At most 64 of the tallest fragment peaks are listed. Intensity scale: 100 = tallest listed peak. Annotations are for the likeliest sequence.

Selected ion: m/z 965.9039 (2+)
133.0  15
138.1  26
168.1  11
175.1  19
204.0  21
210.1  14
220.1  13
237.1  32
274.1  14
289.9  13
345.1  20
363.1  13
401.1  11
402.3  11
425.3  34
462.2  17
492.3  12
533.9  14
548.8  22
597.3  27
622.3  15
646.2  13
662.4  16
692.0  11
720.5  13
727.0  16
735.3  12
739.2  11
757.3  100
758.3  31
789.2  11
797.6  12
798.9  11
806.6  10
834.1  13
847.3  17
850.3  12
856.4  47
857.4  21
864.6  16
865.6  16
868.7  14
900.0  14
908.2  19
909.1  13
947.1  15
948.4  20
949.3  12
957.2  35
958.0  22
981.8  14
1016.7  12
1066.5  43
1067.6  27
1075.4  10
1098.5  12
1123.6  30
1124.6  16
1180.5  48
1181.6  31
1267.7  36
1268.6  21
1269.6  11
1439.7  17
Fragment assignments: 175.1 [y1 or a2] | 345.1 [b3-H2O] | 363.1 [b3] | 425.3 [y3] | 533.9 [y9++] | 597.3 [y5] | 692.0 [y13++] | 720.5 [y14++] | 757.3 [y6] | 758.3 [y6 isotope] | 856.4 [y7] | 857.4 [y7 isotope] | 957.2 [p-H2O++] | 1066.5 [y9] | 1067.6 [y9 isotope] | 1075.4 [b11] | 1123.6 [y10] | 1124.6 [y10 isotope] | 1180.5 [y11] | 1181.6 [y11 isotope] | 1267.7 [y12] | 1268.6 [y12 isotope] | 1439.7 [y14]
Candidate peptides:
  DSC[Carbamidomethyl]Q[Deamidated]GDSGGPLVC[Carbamidomethyl]GDHLR 99%
Modified residues: carbamidomethylation on C3, deamidation on Q4 and carbamidomethylation on C13; Monoisotopic mass: 1929.7945 Da; Mass error: -0.7 ppm; Bond coverage: 11 of 17; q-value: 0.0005

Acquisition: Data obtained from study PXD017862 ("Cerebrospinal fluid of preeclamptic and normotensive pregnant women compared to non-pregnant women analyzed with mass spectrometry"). The sample was obtained from Homo sapiens. Experimental condition: material: cerebrospinal fluid; clinical group: non-pregnant. Digest: trypsin. Instrument used: Orbitrap Fusion Lumos. Fragmentation used: HCD. The fragment scans are low resolution (about ±0.5 m/z).